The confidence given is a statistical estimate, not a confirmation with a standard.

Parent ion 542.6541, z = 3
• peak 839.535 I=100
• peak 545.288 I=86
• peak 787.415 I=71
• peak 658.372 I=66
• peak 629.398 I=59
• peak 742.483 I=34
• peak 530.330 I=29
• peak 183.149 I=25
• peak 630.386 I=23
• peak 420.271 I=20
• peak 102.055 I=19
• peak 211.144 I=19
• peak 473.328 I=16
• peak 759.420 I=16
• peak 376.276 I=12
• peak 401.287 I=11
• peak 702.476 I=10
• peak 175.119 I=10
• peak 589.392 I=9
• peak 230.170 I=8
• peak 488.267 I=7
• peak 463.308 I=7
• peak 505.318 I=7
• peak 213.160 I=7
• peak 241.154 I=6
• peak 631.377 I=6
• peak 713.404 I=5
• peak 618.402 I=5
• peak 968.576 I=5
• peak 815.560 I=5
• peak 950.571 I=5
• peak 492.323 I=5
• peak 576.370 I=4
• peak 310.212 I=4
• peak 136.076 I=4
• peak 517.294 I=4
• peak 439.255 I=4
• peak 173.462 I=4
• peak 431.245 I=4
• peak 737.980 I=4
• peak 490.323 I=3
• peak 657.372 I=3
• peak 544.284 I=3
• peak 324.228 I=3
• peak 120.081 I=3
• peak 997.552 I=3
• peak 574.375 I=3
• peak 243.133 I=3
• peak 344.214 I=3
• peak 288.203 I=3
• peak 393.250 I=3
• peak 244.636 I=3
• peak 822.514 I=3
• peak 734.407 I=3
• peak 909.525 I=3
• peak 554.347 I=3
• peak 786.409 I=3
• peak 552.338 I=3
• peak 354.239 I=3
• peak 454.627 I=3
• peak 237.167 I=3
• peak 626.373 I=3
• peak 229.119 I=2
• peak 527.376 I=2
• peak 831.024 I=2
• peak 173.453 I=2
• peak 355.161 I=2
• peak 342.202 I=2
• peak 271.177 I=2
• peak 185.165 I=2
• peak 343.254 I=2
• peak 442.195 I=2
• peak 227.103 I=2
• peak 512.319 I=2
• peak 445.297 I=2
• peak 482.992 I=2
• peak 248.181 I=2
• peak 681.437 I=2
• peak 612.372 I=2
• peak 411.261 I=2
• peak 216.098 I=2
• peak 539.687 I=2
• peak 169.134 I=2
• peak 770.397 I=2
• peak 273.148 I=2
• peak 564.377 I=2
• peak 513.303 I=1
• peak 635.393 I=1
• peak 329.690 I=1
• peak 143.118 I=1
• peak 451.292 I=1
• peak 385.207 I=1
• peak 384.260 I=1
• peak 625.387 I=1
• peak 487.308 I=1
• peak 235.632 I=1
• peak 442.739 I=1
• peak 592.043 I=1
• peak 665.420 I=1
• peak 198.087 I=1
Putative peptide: [TMT6plex]-NSGGLEPLVELLR [99%]
Mods: a TMT 6/10/11-plex tag on the N-terminus; Calculated mass: 1624.9351 Da; Backbone bonds with an ion: 12 of 12; Protein match: Armadillo repeat-containing protein 3 (ARMC3, Q5W041)
What each peak is:
mz,ion
839.535,y7
545.288,b4
787.415,b6
658.372,b5
629.398,y5
742.483,y6
530.330,y4
183.149,internal PL-CO
420.271,y7 2+
102.055,imm(E)
211.144,internal PL
759.420,a6
401.287,y3
175.119,y1
230.170,cleaved tag
488.267,b3
213.160,internal LV
968.576,y8
950.571,y8-H2O
310.212,internal PLV
517.294,a4
439.255,internal EPLV
431.245,b2
997.552,b8
243.133,internal LE
344.214,b1
288.203,y2
822.514,y7-NH3
552.338,internal PLVEL
229.119,internal VE
342.202,internal LVE
271.177,y2-NH3
185.165,internal LV-CO
227.103,internal EP
512.319,y4-H2O
612.372,y5-NH3
411.261,y7-H2O 2+
513.303,y4-NH3
384.260,y3-NH3
665.420,internal PLVELL

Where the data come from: Species of origin: Homo sapiens. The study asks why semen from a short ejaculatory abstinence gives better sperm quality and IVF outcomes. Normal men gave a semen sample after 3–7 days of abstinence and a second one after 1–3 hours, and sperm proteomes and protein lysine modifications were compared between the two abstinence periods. Sample conditions: material: sperm from semen; clinical group: normal. Cleavage enzyme: trypsin. Setup: Orbitrap Fusion, HCD.